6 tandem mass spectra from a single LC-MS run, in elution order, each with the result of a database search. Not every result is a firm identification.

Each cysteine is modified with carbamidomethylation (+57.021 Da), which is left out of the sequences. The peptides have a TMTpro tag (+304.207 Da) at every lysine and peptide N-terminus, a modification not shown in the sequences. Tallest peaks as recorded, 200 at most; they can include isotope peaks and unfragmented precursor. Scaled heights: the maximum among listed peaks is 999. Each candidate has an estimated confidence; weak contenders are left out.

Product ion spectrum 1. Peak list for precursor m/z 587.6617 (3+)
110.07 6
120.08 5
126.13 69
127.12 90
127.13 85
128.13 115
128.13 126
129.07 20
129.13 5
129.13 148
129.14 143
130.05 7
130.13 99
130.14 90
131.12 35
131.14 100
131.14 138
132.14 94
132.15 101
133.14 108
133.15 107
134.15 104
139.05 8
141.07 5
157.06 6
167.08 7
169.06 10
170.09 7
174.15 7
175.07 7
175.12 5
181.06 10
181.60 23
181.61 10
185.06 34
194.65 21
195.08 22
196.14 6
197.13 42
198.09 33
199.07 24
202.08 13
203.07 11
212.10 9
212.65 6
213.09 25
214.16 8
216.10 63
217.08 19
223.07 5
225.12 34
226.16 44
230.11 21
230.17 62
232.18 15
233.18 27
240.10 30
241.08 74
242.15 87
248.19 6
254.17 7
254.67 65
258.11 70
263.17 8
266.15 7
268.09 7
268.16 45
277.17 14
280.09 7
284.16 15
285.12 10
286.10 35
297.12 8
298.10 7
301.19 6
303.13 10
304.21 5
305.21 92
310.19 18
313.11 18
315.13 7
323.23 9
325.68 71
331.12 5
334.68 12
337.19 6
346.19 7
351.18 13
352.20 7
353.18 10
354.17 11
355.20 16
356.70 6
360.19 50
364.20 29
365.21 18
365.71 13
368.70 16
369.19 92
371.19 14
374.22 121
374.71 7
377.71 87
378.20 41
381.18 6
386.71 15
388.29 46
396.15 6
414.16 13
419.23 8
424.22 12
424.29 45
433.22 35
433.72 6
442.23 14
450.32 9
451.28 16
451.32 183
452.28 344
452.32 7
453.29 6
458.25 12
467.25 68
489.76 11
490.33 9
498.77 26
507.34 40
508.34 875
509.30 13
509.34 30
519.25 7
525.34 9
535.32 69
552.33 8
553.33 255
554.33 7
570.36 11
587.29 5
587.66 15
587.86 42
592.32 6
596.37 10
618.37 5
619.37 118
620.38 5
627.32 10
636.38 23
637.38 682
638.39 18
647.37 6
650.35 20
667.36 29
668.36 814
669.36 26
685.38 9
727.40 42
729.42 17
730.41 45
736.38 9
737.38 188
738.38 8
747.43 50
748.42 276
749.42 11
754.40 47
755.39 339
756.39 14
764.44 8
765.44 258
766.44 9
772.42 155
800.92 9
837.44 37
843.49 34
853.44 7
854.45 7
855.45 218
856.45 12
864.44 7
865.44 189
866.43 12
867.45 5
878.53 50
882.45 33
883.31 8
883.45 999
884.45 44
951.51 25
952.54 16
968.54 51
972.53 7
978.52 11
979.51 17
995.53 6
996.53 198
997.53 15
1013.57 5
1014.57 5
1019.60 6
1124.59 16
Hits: {"FTDSQLQEGK": 0.99}
Modifications: only the fixed ones; Formula: C65[13C]14H127N15[15N]4O25; Theoretical neutral mass: 1759.9602 Da; Error: +1.8 ppm; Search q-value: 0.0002
Labelled peaks:
* 120.08 = immonium F
* 126.13 = tag reporter
* 127.12 = tag reporter
* 127.13 = tag reporter
* 128.13 = tag reporter
* 128.13 = tag reporter
* 129.13 = tag reporter
* 129.13 = tag reporter
* 129.14 = tag reporter
* 130.13 = tag reporter
* 130.14 = tag reporter
* 131.14 = tag reporter
* 131.14 = tag reporter
* 132.14 = tag reporter
* 132.15 = tag reporter
* 133.14 = tag reporter
* 133.15 = tag reporter
* 134.15 = tag reporter
* 175.07 = int. DS-CO
* 185.06 = int. DS-H2O
* 198.09 = int. SQ-H2O
* 199.07 = int. TD-H2O
* 203.07 = int. DS
* 214.16 = int. QL-CO
* 216.10 = int. SQ
* 217.08 = int. TD
* 226.16 = y1^2
* 230.11 = int. QE-CO
* 240.10 = int. QE-H2O
* 242.15 = int. QL
* 254.67 = y2^2
* 258.11 = int. QE
* 297.12 = int. QEG-H2O
* 305.21 = cleaved tag
* 310.19 = y3-H2O^2
* 313.11 = int. DSQ-H2O
* 315.13 = int. QEG
* 331.12 = int. DSQ
* 353.18 = int. LQE-H2O
* 371.19 = int. LQE
* 374.22 = y4-H2O^2
* 374.71 = y4-NH3^2
* 424.29 = a1
* 451.32 = y1
* 452.28 = b1
* 452.32 = y1 isotope
* 453.29 = b1 isotope
* 490.33 = y2-H2O
* 508.34 = y2
* 509.34 = y2 isotope
* 525.34 = a2
* 535.32 = b2-H2O
* 553.33 = b2
* 554.33 = b2 isotope
* 587.66 = p^3
* 619.37 = y3-H2O
* 620.38 = y3-H2O isotope
* 637.38 = y3
* 638.39 = y3 isotope
* 650.35 = b3-H2O
* 668.36 = b3
* 669.36 = b3 isotope
* 727.40 = a4
* 737.38 = b4-H2O
* 738.38 = b4-H2O isotope
* 747.43 = y4-H2O
* 748.42 = y4-NH3
* 749.42 = y4-NH3 isotope
* 755.39 = b4
* 756.39 = b4 isotope
* 765.44 = y4
* 766.44 = y4 isotope
* 855.45 = a5
* 856.45 = a5 isotope
* 865.44 = b5-H2O
* 866.43 = b5-NH3
* 878.53 = y5
* 883.45 = b5
* 884.45 = b5 isotope
* 968.54 = a6
* 978.52 = b6-H2O
* 979.51 = b6-NH3
* 996.53 = b6
* 997.53 = b6 isotope
* 1124.59 = b7

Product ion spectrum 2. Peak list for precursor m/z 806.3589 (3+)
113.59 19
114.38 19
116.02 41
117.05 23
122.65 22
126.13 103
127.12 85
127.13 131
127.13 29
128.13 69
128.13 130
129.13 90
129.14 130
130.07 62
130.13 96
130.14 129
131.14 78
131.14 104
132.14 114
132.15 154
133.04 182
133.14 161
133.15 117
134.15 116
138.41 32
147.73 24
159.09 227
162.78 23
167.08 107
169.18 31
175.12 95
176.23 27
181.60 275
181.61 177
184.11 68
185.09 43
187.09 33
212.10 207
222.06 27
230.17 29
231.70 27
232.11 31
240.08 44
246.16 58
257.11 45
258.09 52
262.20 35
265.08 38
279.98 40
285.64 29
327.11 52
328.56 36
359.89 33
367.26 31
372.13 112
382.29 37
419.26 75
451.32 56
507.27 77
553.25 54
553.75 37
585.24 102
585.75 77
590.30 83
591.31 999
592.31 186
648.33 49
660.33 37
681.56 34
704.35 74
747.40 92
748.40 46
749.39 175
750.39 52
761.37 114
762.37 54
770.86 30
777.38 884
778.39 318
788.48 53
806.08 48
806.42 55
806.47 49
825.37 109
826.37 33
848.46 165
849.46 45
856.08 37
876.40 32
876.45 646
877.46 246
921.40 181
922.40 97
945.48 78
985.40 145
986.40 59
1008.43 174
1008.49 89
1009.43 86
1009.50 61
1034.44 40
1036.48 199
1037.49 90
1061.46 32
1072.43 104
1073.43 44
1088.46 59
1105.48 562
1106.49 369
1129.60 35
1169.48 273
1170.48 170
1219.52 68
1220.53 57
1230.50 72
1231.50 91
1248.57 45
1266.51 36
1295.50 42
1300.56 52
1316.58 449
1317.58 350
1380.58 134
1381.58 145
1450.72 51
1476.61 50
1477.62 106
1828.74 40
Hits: {"NGDWVCPNPSCGNM(ox)NFAR as its M+1 isotope": 0.99}
Modifications: oxidation on M14; Formula: C94[13C]7H151N29[15N]2O32S3; Theoretical neutral mass: 2415.0479 Da; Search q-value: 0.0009
Labelled peaks:
* 126.13 = tag reporter
* 127.12 = tag reporter
* 127.13 = tag reporter
* 127.13 = tag reporter
* 128.13 = tag reporter
* 128.13 = tag reporter
* 129.13 = tag reporter
* 129.14 = tag reporter
* 130.13 = tag reporter
* 130.14 = tag reporter
* 131.14 = tag reporter
* 131.14 = tag reporter
* 132.14 = tag reporter
* 132.15 = tag reporter
* 133.04 = immonium C(cam)
* 133.14 = tag reporter
* 133.15 = tag reporter
* 134.15 = tag reporter
* 159.09 = immonium W
* 167.08 = int. PS-H2O
* 175.12 = y1
* 184.11 = int. PN-CO
* 185.09 = int. PS
* 212.10 = int. PN
* 246.16 = y2
* 258.09 = int. CP
* 372.13 = int. CPN
* 419.26 = b1
* 507.27 = y4
* 553.25 = y10-CH4SO^2
* 553.75 = y10-CH4SO^2 isotope
* 585.24 = y10^2
* 585.75 = y10^2 isotope
* 590.30 = y5-CH4SO
* 591.31 = b3
* 592.31 = b3 isotope
* 704.35 = y6-CH4SO
* 749.39 = a4
* 750.39 = a4 isotope
* 761.37 = y7-CH4SO
* 762.37 = y7-CH4SO isotope
* 777.38 = b4
* 778.39 = b4 isotope
* 825.37 = y7
* 826.37 = y7 isotope
* 848.46 = a5
* 849.46 = a5 isotope
* 876.45 = b5
* 877.46 = b5 isotope
* 921.40 = y8-CH4SO
* 922.40 = y8-CH4SO isotope
* 985.40 = y8
* 986.40 = y8 isotope
* 1008.43 = y9-CH4SO
* 1008.49 = a6
* 1009.43 = y9-CH4SO isotope
* 1009.50 = a6 isotope
* 1036.48 = b6
* 1037.49 = b6 isotope
* 1072.43 = y9
* 1073.43 = y9 isotope
* 1105.48 = y10-CH4SO
* 1106.49 = y10-CH4SO isotope
* 1169.48 = y10
* 1170.48 = y10 isotope
* 1219.52 = y11-CH4SO
* 1220.53 = y11-CH4SO isotope
* 1316.58 = y12-CH4SO
* 1317.58 = y12-CH4SO isotope
* 1380.58 = y12
* 1381.58 = y12 isotope
* 1476.61 = y13-CH4SO
* 1477.62 = y13-CH4SO isotope

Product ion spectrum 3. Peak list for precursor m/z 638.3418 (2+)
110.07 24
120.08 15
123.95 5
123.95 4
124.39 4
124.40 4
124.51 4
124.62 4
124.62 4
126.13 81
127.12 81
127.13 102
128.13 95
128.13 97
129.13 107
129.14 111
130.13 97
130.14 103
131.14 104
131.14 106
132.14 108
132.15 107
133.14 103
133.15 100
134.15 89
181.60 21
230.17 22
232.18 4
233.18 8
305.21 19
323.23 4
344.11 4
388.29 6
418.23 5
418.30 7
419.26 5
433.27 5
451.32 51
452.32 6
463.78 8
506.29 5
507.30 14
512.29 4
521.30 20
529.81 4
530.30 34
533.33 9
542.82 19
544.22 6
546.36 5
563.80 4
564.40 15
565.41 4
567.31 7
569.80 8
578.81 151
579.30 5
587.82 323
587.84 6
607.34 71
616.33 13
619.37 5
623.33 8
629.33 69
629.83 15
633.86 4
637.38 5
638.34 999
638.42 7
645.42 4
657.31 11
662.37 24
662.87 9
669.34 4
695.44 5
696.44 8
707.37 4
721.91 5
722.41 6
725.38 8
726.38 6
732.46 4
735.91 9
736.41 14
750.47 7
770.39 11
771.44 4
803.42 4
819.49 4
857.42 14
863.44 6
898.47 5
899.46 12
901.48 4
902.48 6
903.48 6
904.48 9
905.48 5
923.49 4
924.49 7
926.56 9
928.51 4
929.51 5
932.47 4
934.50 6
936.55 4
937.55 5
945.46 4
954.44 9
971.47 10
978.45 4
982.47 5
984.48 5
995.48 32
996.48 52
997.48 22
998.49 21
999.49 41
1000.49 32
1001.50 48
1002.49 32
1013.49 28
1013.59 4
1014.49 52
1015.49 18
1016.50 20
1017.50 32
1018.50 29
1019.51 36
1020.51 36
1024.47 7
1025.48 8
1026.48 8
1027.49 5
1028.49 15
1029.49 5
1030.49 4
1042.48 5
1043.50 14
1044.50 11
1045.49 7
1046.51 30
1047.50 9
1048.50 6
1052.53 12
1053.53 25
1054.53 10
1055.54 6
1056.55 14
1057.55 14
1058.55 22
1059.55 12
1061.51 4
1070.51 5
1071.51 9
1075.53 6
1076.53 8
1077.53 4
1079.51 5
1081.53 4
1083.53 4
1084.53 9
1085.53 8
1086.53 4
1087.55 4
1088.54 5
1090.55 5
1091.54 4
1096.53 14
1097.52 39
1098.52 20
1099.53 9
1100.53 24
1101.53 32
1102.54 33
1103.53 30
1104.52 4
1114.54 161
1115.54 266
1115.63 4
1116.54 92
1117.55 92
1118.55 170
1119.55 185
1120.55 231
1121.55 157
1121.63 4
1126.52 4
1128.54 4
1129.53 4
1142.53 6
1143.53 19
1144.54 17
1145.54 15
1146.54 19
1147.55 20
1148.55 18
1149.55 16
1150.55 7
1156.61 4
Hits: no reliable match

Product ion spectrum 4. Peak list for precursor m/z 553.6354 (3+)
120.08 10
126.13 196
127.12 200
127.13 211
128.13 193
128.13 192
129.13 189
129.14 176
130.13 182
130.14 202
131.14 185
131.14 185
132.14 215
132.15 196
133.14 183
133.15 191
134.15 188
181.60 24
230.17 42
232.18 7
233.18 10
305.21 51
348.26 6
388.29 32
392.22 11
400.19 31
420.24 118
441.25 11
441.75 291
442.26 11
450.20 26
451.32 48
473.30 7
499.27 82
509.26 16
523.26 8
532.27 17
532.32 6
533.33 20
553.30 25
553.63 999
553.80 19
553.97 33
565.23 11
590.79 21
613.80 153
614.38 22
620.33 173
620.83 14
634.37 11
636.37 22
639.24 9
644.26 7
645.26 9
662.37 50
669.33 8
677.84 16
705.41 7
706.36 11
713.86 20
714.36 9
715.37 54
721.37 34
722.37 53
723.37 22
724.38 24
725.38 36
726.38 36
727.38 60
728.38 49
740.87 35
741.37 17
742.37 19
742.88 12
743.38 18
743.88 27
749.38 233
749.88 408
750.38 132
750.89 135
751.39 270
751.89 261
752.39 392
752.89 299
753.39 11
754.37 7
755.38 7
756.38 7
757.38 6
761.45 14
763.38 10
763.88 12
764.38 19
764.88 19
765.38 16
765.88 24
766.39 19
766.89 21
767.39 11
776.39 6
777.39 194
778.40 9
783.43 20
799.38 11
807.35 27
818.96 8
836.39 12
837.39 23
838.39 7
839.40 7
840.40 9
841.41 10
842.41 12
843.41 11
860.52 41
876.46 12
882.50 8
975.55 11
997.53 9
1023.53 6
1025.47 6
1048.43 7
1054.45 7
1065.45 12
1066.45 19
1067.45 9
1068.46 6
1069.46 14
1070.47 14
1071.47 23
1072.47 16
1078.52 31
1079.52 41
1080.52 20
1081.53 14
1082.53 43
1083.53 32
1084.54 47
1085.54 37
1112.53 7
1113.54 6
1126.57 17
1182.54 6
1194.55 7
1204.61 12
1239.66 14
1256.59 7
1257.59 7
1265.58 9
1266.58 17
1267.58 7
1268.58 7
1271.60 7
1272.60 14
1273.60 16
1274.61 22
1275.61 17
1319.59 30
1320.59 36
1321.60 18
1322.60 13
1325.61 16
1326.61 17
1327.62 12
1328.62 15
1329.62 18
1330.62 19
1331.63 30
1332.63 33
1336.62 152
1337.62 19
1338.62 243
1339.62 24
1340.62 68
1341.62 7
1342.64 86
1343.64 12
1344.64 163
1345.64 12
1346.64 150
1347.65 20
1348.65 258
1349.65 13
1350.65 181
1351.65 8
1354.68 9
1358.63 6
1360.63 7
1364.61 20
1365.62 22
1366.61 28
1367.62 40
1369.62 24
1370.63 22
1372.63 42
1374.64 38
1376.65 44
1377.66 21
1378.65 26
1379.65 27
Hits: none found

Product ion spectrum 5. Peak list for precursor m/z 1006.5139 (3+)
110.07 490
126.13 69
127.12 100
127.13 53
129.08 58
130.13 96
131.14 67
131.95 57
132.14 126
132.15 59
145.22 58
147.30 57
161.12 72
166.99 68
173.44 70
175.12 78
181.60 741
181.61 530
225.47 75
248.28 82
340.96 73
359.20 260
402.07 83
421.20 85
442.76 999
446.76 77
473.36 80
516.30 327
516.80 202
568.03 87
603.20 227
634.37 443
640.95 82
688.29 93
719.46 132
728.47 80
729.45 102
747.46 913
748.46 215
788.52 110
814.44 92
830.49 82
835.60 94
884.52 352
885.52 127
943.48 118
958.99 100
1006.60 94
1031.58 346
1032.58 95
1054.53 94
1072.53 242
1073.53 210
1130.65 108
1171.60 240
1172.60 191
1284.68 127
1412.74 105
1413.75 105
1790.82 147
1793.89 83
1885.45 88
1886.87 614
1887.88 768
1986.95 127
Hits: {"ELSIHFVPGCCQLVEEEVNIPSR as its M+1 isotope": 0.99}
Modifications: only the fixed ones; Formula: C125[13C]7H211N33[15N]2O41S2; Theoretical neutral mass: 3015.5119 Da; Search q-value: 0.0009
Labelled peaks:
* 110.07 = immonium H
* 126.13 = tag reporter
* 127.12 = tag reporter
* 127.13 = tag reporter
* 130.13 = tag reporter
* 131.14 = tag reporter
* 132.14 = tag reporter
* 132.15 = tag reporter
* 175.12 = y1
* 359.20 = y3
* 442.76 = b5^2
* 516.30 = b6^2
* 516.80 = b6^2 isotope
* 603.20 = int. PGCCQ
* 634.37 = b3
* 719.46 = a4
* 729.45 = b4-H2O
* 747.46 = b4
* 748.46 = b4 isotope
* 814.44 = y7
* 884.52 = b5
* 885.52 = b5 isotope
* 943.48 = y8
* 1031.58 = b6
* 1032.58 = b6 isotope
* 1072.53 = y9
* 1073.53 = y9 isotope
* 1130.65 = b7
* 1171.60 = y10
* 1172.60 = y10 isotope
* 1284.68 = y11
* 1412.74 = y12
* 1413.75 = y12 isotope
* 1886.87 = y16
* 1887.88 = y16 isotope

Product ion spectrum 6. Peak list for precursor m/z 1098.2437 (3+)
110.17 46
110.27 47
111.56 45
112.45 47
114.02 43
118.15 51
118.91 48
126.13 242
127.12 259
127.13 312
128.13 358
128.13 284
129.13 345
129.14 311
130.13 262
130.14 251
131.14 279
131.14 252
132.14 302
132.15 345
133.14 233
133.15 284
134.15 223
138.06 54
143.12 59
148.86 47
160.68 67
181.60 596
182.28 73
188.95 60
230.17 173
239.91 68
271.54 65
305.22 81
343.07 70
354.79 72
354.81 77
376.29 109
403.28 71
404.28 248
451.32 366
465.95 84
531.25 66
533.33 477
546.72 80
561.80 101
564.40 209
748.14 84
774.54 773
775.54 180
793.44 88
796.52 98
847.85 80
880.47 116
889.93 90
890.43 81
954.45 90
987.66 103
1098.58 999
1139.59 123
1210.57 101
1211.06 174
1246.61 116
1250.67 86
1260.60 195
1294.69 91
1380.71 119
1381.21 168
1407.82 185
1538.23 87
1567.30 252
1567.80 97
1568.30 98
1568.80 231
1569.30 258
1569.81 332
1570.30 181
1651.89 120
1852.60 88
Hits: {"VEPYSSTAQVQFDEPEATGGVPILK with a sodium ion in place of a proton (+21.982 Da) (unlocalised)": 0.40}
Labelled peaks:
* 126.13 = tag reporter
* 127.12 = tag reporter
* 127.13 = tag reporter
* 128.13 = tag reporter
* 128.13 = tag reporter
* 129.13 = tag reporter
* 129.14 = tag reporter
* 130.13 = tag reporter
* 130.14 = tag reporter
* 131.14 = tag reporter
* 131.14 = tag reporter
* 132.14 = tag reporter
* 132.15 = tag reporter
* 133.14 = tag reporter
* 133.15 = tag reporter
* 134.15 = tag reporter
* 305.22 = cleaved tag
* 376.29 = a1
* 404.28 = b1
* 451.32 = y1
* 533.33 = b2
* 564.40 = y2
* 774.54 = y4
* 775.54 = y4 isotope
* 793.44 = b4
* 880.47 = b5
* 987.66 = y7
* 1139.59 = b8
* 1380.71 = y23^2
* 1381.21 = y23^2 isotope
* 1651.89 = y13

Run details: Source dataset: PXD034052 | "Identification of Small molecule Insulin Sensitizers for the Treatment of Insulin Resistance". organism=Mus musculus. The study develops a luminescence-based high-throughput assay for GLUT4 translocation and identifies a small-molecule insulin sensitizer that acts through Unc119 proteins, independently of PPAR. Proteomics samples were TMTpro 16-plex labelled, pooled and fractionated, so each run holds a mix of conditions. Experimental condition: multiplex: pooled TMTpro-16plex channels of mixed experimental conditions. Proteins were digested with trypsin. MS2 spectra: HCD, acquired on Orbitrap Eclipse.